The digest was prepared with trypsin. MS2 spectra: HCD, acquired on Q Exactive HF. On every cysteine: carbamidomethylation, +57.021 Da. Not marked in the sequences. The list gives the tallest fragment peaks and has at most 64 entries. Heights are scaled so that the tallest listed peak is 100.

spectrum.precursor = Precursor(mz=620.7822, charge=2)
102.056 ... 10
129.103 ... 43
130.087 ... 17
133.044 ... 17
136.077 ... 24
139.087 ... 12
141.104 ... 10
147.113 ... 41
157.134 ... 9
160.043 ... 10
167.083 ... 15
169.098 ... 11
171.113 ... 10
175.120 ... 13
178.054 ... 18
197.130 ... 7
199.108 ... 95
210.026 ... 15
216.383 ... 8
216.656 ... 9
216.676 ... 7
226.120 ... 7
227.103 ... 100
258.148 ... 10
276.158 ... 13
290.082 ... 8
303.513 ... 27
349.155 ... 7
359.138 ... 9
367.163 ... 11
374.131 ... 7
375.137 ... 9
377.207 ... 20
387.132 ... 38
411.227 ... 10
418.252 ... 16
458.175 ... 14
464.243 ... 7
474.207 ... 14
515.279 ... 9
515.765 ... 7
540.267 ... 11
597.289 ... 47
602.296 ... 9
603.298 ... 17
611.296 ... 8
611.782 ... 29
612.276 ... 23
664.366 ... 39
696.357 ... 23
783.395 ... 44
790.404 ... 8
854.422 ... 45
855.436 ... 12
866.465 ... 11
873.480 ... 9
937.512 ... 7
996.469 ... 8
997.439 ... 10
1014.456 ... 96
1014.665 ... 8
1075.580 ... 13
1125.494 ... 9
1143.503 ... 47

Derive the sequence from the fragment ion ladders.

Precursor m/z 620.7822 at 2+ works out to 1239.550 Da neutral mass.

y series, reading in from the C-terminus, initial value water plus a proton (19.018):
y1 147.113: +128.095 = K
y2 276.158: +129.045 = E
y3 377.207: +101.049 = T
y4 540.267: +163.060 = Y
y5 597.289: +57.022 = G
y6 696.357: +99.068 = V
y7 783.395: +87.038 = S
y8 854.422: +71.027 = A
y9 1014.456: +160.034 = C(+57.02)
y10 1143.503: +129.047 = E
From the final y ion to the full peptide (MH+): 97.05 = P

Series: b; read from: N-terminus; start: a proton (1.007):
b2 227.103: +226.096 = maybe E + P; order not shown
b3 387.132: +160.029 = C(+57.02)
b4 458.175: +71.043 = A

The matched sequence, PECASVGYTEK, has a theoretical mass of 1239.544 Da.

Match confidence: near certain, 99%
Interpreted peaks: 102.056 (imm E); 129.103 (y1-H2O); 130.087 (y1-NH3); 133.044 (imm C(cam)); 136.077 (imm Y); 147.113 (y1); 199.108 (a2); 227.103 (b2); 258.148 (y2-H2O); 276.158 (y2); 290.082 (int EC); 359.138 (a3); 377.207 (y3); 387.132 (b3); 458.175 (b4); 540.267 (y4); 597.289 (y5); 611.782 (precursor-H2O++); 612.276 (precursor-NH3++); 696.357 (y6); 783.395 (y7); 854.422 (y8); 997.439 (y9-NH3); 1014.456 (y9); 1125.494 (y10-H2O); 1143.503 (y10)